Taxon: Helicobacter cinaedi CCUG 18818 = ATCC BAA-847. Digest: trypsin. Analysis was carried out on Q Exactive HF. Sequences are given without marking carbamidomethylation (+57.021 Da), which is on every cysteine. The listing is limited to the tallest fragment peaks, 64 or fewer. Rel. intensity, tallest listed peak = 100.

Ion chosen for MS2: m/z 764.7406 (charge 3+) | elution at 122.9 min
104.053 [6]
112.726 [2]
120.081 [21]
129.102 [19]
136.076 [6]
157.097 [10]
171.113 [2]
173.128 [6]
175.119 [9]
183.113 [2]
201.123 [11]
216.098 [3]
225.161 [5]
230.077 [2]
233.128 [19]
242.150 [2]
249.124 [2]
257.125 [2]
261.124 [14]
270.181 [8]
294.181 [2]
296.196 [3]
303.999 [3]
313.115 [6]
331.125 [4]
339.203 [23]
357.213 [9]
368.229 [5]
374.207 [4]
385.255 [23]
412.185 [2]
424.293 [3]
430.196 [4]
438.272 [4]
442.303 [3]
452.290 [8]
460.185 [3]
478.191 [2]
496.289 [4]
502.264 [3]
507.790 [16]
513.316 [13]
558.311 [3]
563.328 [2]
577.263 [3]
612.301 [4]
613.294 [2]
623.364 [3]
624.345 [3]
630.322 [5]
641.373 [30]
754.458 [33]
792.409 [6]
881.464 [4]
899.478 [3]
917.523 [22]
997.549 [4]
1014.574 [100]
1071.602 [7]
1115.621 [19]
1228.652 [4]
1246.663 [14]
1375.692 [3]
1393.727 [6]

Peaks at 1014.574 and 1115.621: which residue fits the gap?
The peaks are 101.047 apart, matching threonine (T) with residue mass 101.048.

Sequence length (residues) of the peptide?
Residues: 20.

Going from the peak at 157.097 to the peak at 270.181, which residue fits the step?
The interval measures 113.084 and matches leucine or isoleucine (L/I), residue mass 113.084.

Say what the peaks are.
104.05 [immonium M] | 120.08 [immonium F] | 129.10 [a2] | 136.08 [immonium Y] | 157.10 [b2] | 173.13 [int LS-CO] | 175.12 [y1] | 183.11 [int LS-H2O] | 201.12 [int LS] | 216.10 [int NT] | 230.08 [int DN] | 233.13 [int PY-CO] | 242.15 [int LQ] | 249.12 [int TF] | 257.13 [int QQ] | 261.12 [int PY] | 270.18 [b3] | 313.12 [int DNT-H2O] | 331.13 [int DNT] | 339.20 [b4-H2O] | 357.21 [b4] | 368.23 [y3-NH3] | 374.21 [int PYL] | 385.26 [y3] | 430.20 [int VDNT] | 452.29 [b5-H2O] | 478.19 [int DNTF] | 496.29 [y4-NH3] | 502.26 [int PYLQ] | 507.79 [y8^2] | 513.32 [y4] | 558.31 [y9^2] | 624.35 [y5-NH3] | 630.32 [int PYLQQ] | 641.37 [y5] | 754.46 [y6] | 899.48 [b9] | 917.52 [y7] | 997.55 [y8-NH3] | 1014.57 [y8] | 1115.62 [y9] | 1228.65 [y10-H2O] | 1246.66 [y10] | 1375.69 [b13] | 1393.73 [y11]

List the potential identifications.
GVLSIVDNTFMTPYLQQPLR (prob. 99%)

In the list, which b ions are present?
b2, b3, b4, b9 and b13.

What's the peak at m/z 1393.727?
The ion y11 accounts for m/z 1393.727: the last 11 residues (FMTPYLQQPLR), charge 1+.